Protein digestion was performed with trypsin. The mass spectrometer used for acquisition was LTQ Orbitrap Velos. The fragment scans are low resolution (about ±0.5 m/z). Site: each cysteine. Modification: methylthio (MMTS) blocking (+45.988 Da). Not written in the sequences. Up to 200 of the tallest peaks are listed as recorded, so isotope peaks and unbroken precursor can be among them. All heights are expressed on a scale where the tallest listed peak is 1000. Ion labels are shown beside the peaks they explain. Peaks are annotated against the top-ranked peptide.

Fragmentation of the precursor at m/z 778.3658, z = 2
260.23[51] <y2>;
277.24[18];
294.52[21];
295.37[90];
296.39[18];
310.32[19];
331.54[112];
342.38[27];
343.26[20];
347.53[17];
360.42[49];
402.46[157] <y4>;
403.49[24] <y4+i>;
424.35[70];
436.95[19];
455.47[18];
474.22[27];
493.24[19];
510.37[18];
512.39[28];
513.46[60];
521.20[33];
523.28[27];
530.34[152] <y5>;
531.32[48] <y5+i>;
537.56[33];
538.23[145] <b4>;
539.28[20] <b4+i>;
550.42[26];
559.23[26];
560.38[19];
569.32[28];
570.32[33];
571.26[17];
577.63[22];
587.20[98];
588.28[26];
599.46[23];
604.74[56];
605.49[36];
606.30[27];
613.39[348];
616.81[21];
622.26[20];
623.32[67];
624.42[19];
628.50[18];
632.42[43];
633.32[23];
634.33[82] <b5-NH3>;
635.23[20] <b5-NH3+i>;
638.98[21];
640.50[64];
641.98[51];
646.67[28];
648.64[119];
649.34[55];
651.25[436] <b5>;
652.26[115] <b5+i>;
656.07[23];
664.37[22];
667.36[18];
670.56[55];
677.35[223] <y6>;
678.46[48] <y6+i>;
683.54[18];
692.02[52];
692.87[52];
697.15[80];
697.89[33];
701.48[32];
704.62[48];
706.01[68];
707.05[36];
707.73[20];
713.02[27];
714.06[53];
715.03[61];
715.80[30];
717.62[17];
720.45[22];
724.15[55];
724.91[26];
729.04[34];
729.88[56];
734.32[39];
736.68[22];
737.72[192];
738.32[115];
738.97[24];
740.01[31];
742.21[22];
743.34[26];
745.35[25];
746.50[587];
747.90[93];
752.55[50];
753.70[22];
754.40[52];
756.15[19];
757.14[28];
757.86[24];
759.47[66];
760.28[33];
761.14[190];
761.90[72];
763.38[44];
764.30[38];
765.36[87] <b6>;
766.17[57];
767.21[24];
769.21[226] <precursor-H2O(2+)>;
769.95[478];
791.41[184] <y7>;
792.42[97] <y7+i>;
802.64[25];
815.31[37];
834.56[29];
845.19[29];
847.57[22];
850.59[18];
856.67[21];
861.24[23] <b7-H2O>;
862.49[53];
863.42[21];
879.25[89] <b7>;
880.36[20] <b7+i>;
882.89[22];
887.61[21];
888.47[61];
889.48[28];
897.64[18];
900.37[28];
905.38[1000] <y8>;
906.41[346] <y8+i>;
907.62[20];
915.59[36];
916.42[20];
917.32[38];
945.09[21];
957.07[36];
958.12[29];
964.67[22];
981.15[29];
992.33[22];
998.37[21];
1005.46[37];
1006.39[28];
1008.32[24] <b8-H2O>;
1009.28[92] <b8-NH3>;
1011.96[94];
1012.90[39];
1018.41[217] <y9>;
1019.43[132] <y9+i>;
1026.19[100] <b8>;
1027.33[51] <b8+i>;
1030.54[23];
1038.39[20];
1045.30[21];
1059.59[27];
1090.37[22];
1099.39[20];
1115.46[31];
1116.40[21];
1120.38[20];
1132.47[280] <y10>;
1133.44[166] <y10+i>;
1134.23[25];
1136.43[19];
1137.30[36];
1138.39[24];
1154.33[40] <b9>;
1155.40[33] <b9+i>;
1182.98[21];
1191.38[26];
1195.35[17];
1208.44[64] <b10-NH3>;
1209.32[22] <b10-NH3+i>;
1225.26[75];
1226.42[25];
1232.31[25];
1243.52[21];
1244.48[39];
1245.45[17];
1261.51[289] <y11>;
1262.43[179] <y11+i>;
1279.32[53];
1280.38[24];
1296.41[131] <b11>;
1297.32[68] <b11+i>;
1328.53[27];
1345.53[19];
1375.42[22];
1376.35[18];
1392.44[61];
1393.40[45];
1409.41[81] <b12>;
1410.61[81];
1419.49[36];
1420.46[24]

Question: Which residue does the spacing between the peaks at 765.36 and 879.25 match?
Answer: The step is 113.89; asparagine (N) has residue mass 114.04 and matches it.

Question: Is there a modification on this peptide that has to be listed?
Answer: Yes, modified as follows: oxidation on M1 and oxidation on M2.

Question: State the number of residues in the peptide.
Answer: 13 amino acid residues.

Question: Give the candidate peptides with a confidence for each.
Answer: M[Oxidation]M[Oxidation]ENINNFQAAIK
Confidence: confident, 99%